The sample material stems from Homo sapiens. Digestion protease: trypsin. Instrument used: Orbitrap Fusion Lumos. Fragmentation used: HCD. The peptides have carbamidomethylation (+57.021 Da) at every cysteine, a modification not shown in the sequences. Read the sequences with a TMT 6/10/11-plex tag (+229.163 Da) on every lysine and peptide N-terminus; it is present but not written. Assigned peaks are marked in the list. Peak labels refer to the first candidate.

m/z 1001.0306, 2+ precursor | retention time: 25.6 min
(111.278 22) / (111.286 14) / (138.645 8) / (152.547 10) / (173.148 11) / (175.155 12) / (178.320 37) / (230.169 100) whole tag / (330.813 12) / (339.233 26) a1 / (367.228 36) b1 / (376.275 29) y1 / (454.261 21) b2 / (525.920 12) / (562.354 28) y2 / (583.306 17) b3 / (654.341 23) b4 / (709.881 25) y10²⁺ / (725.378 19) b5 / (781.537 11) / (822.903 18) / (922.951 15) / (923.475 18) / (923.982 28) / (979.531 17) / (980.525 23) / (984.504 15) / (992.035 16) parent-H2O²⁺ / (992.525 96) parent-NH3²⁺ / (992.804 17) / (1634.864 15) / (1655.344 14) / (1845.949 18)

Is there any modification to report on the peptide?
No, none.

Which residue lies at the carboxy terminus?
Residue: lysine (K).

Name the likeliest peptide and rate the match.
  HSEAATAQREEWK (confidence 0.99)

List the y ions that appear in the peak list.
y1, y2 and y10.

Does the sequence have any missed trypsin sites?
The chain stayed uncut after R9, which makes 1.

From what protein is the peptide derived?
Heterogeneous nuclear ribonucleoprotein D0 (HNRNPD, Q14103), residues 86 to 98.

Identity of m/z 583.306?
Assignment for m/z 583.306: b3, i.e. the first 3 residues (HSE), charge 1+.